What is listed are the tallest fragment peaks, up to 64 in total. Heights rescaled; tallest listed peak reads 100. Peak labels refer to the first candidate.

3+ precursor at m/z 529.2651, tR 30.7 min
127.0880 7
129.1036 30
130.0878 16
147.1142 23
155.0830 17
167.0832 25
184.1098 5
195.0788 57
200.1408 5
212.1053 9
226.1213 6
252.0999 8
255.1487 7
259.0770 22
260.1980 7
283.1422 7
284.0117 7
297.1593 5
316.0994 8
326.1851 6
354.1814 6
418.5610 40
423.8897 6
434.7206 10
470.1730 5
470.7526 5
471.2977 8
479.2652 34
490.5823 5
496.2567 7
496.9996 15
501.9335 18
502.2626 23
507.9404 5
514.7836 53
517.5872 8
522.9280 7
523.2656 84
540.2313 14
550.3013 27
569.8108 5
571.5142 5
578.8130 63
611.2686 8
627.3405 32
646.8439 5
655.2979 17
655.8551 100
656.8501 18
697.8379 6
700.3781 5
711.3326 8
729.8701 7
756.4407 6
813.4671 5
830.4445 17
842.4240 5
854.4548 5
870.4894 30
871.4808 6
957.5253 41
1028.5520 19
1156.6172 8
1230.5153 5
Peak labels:
147.1142 y1 +K
260.1980 y2 +L
471.2977 y4 +PN
756.4407 y6 +ER
813.4671 y7 +G
870.4894 y8 +G
957.5253 y9 +S
479.2652 y9++
1028.5520 y10 +A
514.7836 y10++
550.3013 y11++ +A
1156.6172 y12 +G
578.8130 y12++
627.3405 y13++ +P
418.5610 y13+++
655.8551 y14++ +G
129.1036 y1-H2O
130.0878 y1-NH3
470.7526 y9-NH3++
569.8108 y12-H2O++
646.8439 y14-H2O++
212.1053 b2-CH4SO
259.0770 b2-NH3
316.0994 b3-NH3
470.1730 b5-NH3
540.2313 b6-H2O
611.2686 b7-H2O
655.2979 b14-NH3++
711.3326 b15-H2O++
523.2656 precursor-H2O+++
127.0880 GP-CO internal
155.0830 GP internal
226.1213 PGA internal
283.1422 GPGA internal
297.1593 PGAA internal
Top candidate: QM[+15.9949]GPGAASGGERPNLK 99%
PTMs: oxidation on M2; Monoisotopic mass: 1584.7678 Da; Error: +3.5 ppm; Cleavages seen: 12 of 15; Source protein: Putative Ras-related protein Rab-1C (RAB1C, Q92928); Residues: 172-187; Organism: Homo sapiens; Precursor neutral mass: 1584.773 Da

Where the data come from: Species: Homo sapiens. Proteolytic enzyme: trypsin. Fragmentation technique: HCD.